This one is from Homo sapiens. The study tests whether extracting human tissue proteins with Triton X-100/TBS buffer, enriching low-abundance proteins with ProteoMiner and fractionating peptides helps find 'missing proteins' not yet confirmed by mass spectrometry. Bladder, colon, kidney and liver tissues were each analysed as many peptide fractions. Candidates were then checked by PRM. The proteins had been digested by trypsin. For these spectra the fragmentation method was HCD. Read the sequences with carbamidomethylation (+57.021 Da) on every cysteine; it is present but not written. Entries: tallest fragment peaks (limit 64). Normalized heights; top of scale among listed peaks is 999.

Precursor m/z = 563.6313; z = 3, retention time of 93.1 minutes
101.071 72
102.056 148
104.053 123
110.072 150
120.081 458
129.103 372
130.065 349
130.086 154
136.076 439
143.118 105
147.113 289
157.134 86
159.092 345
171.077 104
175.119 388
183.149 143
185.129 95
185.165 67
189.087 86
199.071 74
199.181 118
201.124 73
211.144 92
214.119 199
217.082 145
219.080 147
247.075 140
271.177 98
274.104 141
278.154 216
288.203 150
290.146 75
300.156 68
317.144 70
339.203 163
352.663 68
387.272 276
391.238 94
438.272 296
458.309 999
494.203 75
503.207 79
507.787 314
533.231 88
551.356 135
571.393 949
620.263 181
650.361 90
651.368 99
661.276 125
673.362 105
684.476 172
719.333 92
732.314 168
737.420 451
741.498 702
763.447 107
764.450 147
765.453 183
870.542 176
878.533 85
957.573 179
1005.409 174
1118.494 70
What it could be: {"CKDAWASEGLLAVLR": "98%"}
Mods: only the fixed ones
Intensity explained: 47%
Backbone bonds with an ion: 10 of 14
Source protein: RCC1 domain-containing protein 1 (RCCD1, A6NED2)
Protein positions: 73-87
Protein's organism: Homo sapiens
Peaks accounted for: 175.119 y1, 288.203 y2, 387.272 y3, 458.309 y4, 571.393 y5, 684.476 y6, 741.498 y7, 870.542 y8, 957.573 y9, 661.276 b5, 732.314 b6, 1005.409 b9, 503.207 b9++, 1118.494 b10, 271.177 y2-NH3, 494.203 b9-H2O++, 157.134 internal LA-CO, 185.129 internal LA, 189.087 internal SE-CO, 199.071 internal SE-H2O, 217.082 internal SE, 274.104 internal SEG, 300.156 internal EGL, 102.056 imm E, 159.092 imm W